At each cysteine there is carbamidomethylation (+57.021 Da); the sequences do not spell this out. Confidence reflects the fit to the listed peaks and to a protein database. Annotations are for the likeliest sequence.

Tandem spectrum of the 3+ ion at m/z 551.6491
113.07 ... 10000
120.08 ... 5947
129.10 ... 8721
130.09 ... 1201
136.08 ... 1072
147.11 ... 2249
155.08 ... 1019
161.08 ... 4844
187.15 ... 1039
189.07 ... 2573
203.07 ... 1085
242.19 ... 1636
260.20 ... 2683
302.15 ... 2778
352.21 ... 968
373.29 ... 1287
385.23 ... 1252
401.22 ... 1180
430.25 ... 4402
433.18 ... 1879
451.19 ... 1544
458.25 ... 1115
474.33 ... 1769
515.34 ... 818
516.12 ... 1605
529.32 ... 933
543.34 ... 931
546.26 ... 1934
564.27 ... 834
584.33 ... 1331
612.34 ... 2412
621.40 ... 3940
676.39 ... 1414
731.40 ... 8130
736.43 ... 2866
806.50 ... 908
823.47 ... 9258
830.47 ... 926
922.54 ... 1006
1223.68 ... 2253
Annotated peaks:
- 823.47: y7
- 129.10: y1-H2O
- 731.40: b7
- 120.08: Imm-F
- 161.08: a2
- 430.25: b4
- 621.40: y5
- 736.43: y6
- 302.15: b3
- 260.20: y2
- 189.07: b2
- 612.34: y11(2+)
- 1223.68: y11
- 147.11: y1
- 474.33: y4
- 242.19: y2-H2O
- 451.19: int. SDFT
- 676.39: y12(2+)
- 584.33: b6
- 373.29: y3
- 130.09: y1-NH3
- 401.22: int. PGFV
- 203.07: int. SD
- 187.15: y3(2+)
- 155.08: int. PG
- 922.54: y8
- 830.47: b8
Plausible peptides:
* GMIKPGFVSDFTILK | 0.99
Formula: C78H125N17O20S
Monoisotopic mass: 1651.9008 Da
Precursor mass error: +14.9 ppm
Matched intensity: 77%
Precursor neutral mass: 1651.925 Da
Order not fixed by the main ion series: G1-M2, P5-G6

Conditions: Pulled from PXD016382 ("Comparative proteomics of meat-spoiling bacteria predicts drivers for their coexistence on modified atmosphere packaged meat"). The sample: material: bacterial cells; medium: meat simulation medium; time: exponential growth phase. Digestion was done with trypsin. Fragmentation by HCD; spectra measured on Q Exactive HF-X.